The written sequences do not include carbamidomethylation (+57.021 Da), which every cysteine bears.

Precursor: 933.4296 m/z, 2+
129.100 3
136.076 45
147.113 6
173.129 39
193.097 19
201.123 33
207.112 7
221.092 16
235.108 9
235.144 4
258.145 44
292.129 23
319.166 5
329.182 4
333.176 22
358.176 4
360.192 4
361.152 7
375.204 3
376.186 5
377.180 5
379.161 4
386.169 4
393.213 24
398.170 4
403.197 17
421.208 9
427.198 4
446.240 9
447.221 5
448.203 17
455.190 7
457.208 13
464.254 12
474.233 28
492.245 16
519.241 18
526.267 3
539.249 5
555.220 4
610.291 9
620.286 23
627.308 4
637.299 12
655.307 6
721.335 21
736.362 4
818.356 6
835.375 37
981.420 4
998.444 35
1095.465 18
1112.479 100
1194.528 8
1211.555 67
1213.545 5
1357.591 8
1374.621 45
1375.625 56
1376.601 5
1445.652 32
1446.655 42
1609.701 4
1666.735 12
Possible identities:
1. SLGYAYVNYNTTADGEK | confident
Modifications: none
Formula: C82H120N20O30
Calculated monoisotopic mass: 1864.8479 Da
Precursor mass error: -1.8 ppm
Explained intensity: 89%
Source protein: Polyadenylate-binding protein (SMACR_03445, A0A8S8ZXM2)
Location: 101-117
Species: Sordaria macrospora
Order not shown by the fragments: S1-L2, G15-E16
Explained peaks: 1112.479 y10, 1211.555 y11, 1375.625 y12 13C, 136.076 immonium Y, 1374.621 y12, 258.145 b3, 1446.655 y13 13C, 173.129 a2, 835.375 y8, 998.444 y9, 201.123 b2, 1445.652 y13, 474.233 b5-H2O, 393.213 a4, 620.286 y6, 292.129 int GYA, 333.176 y3, 721.335 y7, 193.097 int GY-CO, 1095.465 y10-NH3, 519.241 y5, 403.197 b4-H2O, 448.203 y4, 221.092 int GY, 492.245 b5, 637.299 b6-H2O, 464.254 a5, 235.108 int YA, 421.208 b4, 1194.528 y11-NH3, 1357.591 y12-NH3, 361.152 int YNT-H2O, 207.112 int YA-CO, 455.190 int GYAY, 818.356 y8-NH3, 147.113 y1, 655.307 b6, 377.180 int YVN, 379.161 int YNT, 981.420 y9-NH3, 627.308 a6, 736.362 b7-H2O, 398.170 int YAY

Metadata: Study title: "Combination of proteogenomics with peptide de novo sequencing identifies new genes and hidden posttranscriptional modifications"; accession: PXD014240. The sample was obtained from Sordaria macrospora. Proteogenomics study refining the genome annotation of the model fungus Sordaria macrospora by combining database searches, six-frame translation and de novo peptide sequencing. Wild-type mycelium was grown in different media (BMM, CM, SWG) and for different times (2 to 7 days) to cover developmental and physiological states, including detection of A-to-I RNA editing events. Recorded for this sample: strain: R19027 (wild type); genotype: wild type; genome: PRJNA391581; material: mycelium; time: 7 days; medium: BMM liquid medium; method: trypsin digestion, pH 8. Enzymatic digestion was performed using trypsin.